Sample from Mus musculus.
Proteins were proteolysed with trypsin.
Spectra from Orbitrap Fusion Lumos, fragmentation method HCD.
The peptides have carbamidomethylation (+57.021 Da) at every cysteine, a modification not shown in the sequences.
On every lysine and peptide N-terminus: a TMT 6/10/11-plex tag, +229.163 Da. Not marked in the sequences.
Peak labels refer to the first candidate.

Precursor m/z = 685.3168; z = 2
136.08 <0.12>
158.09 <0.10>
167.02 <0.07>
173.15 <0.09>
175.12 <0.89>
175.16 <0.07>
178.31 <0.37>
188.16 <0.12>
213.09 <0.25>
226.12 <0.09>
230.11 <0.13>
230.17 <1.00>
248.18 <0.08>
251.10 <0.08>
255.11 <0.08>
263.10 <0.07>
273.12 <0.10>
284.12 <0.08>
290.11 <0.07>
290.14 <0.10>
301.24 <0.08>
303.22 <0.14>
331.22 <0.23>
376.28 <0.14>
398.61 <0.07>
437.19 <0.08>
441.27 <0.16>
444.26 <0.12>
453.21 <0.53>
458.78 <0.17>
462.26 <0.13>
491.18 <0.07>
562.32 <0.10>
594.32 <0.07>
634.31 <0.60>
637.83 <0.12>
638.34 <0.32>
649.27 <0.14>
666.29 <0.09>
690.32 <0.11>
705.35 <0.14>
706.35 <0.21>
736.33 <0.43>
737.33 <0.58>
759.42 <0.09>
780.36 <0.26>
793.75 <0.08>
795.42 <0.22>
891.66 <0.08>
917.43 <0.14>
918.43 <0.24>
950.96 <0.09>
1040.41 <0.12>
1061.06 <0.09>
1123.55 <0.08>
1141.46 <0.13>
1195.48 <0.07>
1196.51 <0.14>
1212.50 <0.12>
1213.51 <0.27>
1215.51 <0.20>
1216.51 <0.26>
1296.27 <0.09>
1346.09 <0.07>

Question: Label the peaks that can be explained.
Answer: 136.08 [imm Y] | 158.09 [y1-NH3] | 175.12 [y1] | 230.17 [whole tag] | 273.12 [y2-NH3] | 284.12 [int. DAP] | 290.14 [y2] | 303.22 [a1] | 331.22 [b1] | 453.21 [y3] | 462.26 [b2] | 491.18 [int. PDYD] | 634.31 [b4] | 705.35 [b5] | 736.33 [y6] | 917.43 [b7]

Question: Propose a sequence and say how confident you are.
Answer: TMGDAPDYDR (confident, 99%)

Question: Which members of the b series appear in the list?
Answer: b1, b2, b4, b5 and b7.